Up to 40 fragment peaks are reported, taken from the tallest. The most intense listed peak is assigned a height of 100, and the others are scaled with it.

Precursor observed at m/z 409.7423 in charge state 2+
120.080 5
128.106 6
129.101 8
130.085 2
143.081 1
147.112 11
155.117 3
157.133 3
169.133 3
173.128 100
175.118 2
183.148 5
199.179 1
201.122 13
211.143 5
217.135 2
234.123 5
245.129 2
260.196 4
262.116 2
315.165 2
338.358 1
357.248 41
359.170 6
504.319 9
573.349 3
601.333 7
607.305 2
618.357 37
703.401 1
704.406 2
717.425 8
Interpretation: TVNFPLK
Probability: 99%
Precursor mass error: +0.3 ppm
Intensity explained: 91%
Fragment annotation: immonium F = 120.080 | y1-H2O+ = 129.101 | y1-NH3+ = 130.085 | y1+ = 147.112 | a2+ = 173.128 | int PL-CO = 183.148 | b2+ = 201.122 | int PL = 211.143 | int FP-CO = 217.135 | int NF-CO = 234.123 | int FP = 245.129 | y2+ = 260.196 | int NF = 262.116 | b3+ = 315.165 | y3+ = 357.248 | int NFP = 359.170 | y4+ = 504.319 | y5-NH3+ = 601.333 | y5+ = 618.357 | y6+ = 717.425

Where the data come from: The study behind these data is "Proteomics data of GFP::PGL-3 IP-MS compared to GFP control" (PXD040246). The sample derives from Caenorhabditis elegans. Sample details: material: embryos; treatment: heat stress (26 °C); extract: GFP-Trap immunoprecipitation. Digestion was done with trypsin. Tandem mass spectra were obtained on Orbitrap Exploris 480 by means of HCD fragmentation.